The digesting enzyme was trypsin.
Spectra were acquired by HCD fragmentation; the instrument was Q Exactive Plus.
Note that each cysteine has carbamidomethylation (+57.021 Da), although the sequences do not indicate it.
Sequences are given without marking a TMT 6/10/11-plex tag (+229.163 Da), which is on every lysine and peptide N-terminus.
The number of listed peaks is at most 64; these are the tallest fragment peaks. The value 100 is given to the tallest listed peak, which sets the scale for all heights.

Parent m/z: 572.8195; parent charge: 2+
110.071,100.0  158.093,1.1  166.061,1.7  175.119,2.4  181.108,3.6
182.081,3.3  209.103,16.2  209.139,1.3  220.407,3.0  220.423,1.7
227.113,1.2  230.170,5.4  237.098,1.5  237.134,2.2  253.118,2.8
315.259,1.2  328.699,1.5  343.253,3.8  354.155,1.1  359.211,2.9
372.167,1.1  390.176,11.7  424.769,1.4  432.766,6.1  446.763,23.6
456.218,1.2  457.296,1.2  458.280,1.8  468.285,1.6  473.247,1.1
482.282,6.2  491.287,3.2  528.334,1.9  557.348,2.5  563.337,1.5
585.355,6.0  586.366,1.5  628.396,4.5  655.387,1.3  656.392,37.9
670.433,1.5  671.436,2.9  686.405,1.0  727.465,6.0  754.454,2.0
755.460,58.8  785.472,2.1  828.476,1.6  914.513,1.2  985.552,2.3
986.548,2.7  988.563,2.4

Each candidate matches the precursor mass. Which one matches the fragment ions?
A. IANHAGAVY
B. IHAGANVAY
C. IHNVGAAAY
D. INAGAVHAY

D fits best.

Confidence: near certain, 99%
What each peak is: 110.071 immonium H; 755.460 b6; 656.392 b5; 446.763 b7++; 209.103 internal HA; 390.176 y3; 482.282 b8++; 585.355 b4; 727.465 a6; 230.170 tag ion; 628.396 a5; 343.253 b1; 181.108 internal HA-CO; 182.081 y1; 253.118 y2; 237.134 internal VH; 528.334 b3; 209.139 internal VH-CO; 315.259 a1; 457.296 b2; 372.167 y3-H2O